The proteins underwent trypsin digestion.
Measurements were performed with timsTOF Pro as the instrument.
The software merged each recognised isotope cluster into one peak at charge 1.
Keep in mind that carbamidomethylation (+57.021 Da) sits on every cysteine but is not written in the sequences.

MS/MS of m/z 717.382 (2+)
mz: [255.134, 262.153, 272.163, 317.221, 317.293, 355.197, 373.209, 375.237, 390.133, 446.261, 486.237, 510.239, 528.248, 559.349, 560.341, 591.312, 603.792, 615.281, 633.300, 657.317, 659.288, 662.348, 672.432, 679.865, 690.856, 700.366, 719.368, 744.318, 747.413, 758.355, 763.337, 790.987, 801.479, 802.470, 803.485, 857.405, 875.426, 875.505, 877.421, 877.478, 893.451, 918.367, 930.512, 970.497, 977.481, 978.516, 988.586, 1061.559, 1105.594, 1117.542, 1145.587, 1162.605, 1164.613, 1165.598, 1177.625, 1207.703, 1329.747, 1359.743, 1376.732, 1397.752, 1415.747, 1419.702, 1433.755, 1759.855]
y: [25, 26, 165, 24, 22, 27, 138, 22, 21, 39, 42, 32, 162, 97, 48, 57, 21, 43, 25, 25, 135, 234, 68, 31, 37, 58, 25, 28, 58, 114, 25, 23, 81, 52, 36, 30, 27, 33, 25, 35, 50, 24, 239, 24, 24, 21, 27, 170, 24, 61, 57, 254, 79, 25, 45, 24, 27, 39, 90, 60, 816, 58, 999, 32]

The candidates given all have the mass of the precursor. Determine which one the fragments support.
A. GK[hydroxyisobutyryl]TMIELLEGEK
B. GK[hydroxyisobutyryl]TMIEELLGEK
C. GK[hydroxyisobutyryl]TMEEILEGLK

C fits best.

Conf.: strong
Fragment matches:
b2-17 255.134
b2 272.163
y3 317.221
b3-18 355.197
b3 373.209
int. MEE 390.133
y4 446.261
b4-18 486.237
y5 559.349
b5-18 615.281
b5 633.300
y6 672.432
y11-18^2+ 679.865
b6-18 744.318
y7 801.479
b7-18 857.405
b7 875.426
y8 930.512
b8-18 970.497
y9 1061.559
b9 1117.542
y10-17 1145.587
y10 1162.605
y11 1376.732
p 1433.755